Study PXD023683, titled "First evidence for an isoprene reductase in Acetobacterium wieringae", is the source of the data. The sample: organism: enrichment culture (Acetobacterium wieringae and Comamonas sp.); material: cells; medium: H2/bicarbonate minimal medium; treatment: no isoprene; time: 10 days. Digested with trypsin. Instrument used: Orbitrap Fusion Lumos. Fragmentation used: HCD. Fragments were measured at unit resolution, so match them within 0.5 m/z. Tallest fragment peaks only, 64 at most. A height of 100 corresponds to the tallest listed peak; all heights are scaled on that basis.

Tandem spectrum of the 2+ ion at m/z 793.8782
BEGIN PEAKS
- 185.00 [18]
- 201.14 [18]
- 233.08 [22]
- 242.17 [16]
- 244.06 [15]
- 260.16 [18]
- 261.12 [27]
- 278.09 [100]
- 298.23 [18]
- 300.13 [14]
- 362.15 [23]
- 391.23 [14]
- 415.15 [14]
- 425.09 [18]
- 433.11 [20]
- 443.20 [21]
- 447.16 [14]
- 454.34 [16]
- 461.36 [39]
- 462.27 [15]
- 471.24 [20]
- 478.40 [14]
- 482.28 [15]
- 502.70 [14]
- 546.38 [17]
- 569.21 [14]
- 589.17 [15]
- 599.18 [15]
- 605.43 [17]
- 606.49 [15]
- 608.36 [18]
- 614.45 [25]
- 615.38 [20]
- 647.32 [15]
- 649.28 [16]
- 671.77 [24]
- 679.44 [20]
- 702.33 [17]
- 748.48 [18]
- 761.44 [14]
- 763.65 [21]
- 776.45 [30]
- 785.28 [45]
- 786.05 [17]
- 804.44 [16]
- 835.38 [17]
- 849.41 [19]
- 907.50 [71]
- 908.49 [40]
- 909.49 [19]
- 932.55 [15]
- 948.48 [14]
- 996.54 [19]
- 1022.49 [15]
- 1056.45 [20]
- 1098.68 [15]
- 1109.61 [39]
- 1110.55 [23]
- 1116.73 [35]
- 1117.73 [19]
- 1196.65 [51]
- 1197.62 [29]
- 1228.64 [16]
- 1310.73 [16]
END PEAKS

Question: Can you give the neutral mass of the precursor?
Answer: Mass (neutral) 1585.742 Da, computed as (m/z − 1.00728) × 2.

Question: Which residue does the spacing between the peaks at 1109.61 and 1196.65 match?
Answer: The gap comes to 87.04. The residue that fits is serine (S), residue mass 87.03.

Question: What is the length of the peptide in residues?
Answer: Residue count: 14.

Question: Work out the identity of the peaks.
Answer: [(362.15, "y3 +TNK"), (461.36, "y4 +V"), (608.36, "y5 +F"), (679.44, "y6 +A"), (907.50, "y8 +PM"), (454.34, "y8^2"), (1022.49, "y9 +D"), (1109.61, "y10 +S"), (1196.65, "y11 +S"), (278.09, "b2 +YN"), (391.23, "b3 +L"), (478.40, "b4 +S"), (260.16, "b2-H2O"), (261.12, "b2-NH3 or y2"), (785.28, "precursor-H2O^2"), (462.27, "y4+i"), (1110.55, "y10+i"), (1197.62, "y11+i")]

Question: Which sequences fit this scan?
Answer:
1. YNLSSDPMAFVTNK (0.99)

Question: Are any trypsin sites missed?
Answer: None.

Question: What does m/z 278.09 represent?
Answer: m/z: 278.09 | Ion: b2 | Description: the first 2 residues (YN), charge 1+

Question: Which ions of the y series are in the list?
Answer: y3, y4, y5, y6, y8, y9, y10 and y11.